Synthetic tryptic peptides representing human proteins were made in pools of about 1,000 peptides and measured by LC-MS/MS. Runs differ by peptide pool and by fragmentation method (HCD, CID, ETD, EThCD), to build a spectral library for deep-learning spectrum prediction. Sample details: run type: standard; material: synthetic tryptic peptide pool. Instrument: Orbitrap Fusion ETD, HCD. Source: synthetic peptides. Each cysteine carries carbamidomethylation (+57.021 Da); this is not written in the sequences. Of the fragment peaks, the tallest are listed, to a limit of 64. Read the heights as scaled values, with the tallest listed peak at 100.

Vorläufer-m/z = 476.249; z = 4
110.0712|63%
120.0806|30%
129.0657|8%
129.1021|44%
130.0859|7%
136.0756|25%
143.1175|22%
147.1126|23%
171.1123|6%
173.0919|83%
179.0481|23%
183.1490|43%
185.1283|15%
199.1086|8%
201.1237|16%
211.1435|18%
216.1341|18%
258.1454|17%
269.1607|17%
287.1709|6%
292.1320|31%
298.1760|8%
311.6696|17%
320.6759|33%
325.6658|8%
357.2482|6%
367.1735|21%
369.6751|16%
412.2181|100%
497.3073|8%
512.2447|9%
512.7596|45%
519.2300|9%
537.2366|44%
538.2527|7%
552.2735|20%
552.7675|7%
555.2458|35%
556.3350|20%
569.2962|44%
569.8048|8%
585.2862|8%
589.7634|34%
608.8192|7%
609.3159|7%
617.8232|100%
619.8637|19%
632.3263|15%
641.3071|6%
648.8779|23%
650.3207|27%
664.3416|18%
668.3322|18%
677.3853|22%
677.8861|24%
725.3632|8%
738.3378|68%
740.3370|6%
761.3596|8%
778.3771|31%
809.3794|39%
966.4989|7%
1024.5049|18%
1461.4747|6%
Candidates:
1. TQHTSLPLSKAPENEHL | 99%
Mods: none; Formula: C82H132N24O28; Theoretical neutral mass: 1900.9643 Da; Matched intensity: 54%; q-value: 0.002; Observed mass: 1900.967 Da; Residues the ladder does not order: T1-H3, T4-S5, S9-K10, P12-E13, N14-E15, H16-L17
Peaks accounted for: 110.07 immonium H; 183.15 LP-CO internal; 201.12 SL internal; 211.14 LP internal; 216.13 SK internal; 269.16 y_2; 287.17 SKA internal; 298.18 SLP internal; 325.67 b_6-H2O++; 367.17 b_3; 369.68 y_6++; 412.22 y_11+++; 497.31 PLSKA internal; 512.24 y_4; 512.76 y_9++; 537.24 b_5-H2O; 555.25 b_5; 569.30 y_10++; 569.80 y_10++ isotope; 608.82 y_11-H2O++; 609.32 y_11-NH3++; 617.82 y_11++; 650.32 b_6-H2O; 668.33 b_6; 738.34 y_6; 809.38 y_7; 1024.50 y_9